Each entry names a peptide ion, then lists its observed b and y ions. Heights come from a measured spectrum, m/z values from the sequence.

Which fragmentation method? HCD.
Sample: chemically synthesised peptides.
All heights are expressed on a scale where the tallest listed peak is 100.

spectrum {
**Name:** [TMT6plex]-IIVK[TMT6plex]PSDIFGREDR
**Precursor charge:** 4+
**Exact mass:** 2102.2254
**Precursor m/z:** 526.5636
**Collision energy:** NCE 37
mz|abundance %|ion
175.119|29|y1
290.146|15|y2
316.659|2|y5^2
343.254|8|b1
390.193|2|y6^2
419.188|3|y3
446.735|100|y7^2
456.338|8|b2
456.836|28|b4^2
516.949|2|y11^3
548.878|2|b6^2
549.972|3|y12^3
555.407|3|b3
562.355|4|b11^3
587.667|10|y13^3
596.291|5|y10^2
605.370|6|b12^3
606.392|89|b7^2
643.712|19|b13^3
662.934|8|b8^2
}

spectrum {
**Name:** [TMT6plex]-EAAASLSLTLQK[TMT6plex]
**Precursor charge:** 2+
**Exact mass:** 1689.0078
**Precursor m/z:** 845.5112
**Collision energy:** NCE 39
mz|abundance %|ion
359.213|52|b1
376.276|100|y1
430.250|41|b2
501.287|46|b3
504.334|33|y2
572.324|39|b4
617.418|18|y3
659.356|42|b5
718.466|27|y4
772.440|18|b6
831.550|12|y5
859.472|27|b7
918.582|18|y6
972.556|24|b8
1031.666|12|y7
1073.604|16|b9
1118.698|15|y8
1189.735|15|y9
1260.772|7|y10
1314.747|18|b11
1331.810|12|y11
}

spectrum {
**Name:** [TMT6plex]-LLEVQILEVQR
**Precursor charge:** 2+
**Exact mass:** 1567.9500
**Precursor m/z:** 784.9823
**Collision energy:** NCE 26
mz|abundance %|ion
175.119|49|y1
303.178|10|y2
343.254|100|b1
402.246|68|y3
456.338|58|b2
531.289|19|y4
585.381|65|b3
644.373|18|y5
684.449|36|b4
757.457|18|y6
812.508|29|b5
885.515|30|y7
925.592|27|b6
984.584|39|y8
1038.676|21|b7
1113.626|30|y9
1167.719|39|b8
1226.710|50|y10
1394.846|13|b10
}

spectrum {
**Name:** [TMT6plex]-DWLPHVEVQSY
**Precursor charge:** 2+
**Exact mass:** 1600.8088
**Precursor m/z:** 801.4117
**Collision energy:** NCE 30
mz|abundance %|ion
182.081|6|y1
269.113|4|y2
345.197|87|b1
397.172|7|y3
439.740|56|b5^2
489.274|27|b6^2
496.240|2|y4
531.276|7|b2
553.795|100|b7^2
603.329|52|b8^2
625.283|1|y5
644.361|43|b3
667.359|40|b9^2
710.875|15|b10^2
724.351|2|y6
741.413|6|b4
861.410|2|y7
878.472|15|b5
958.463|6|y8
977.541|7|b6
1106.583|8|b7
1205.652|5|b8
}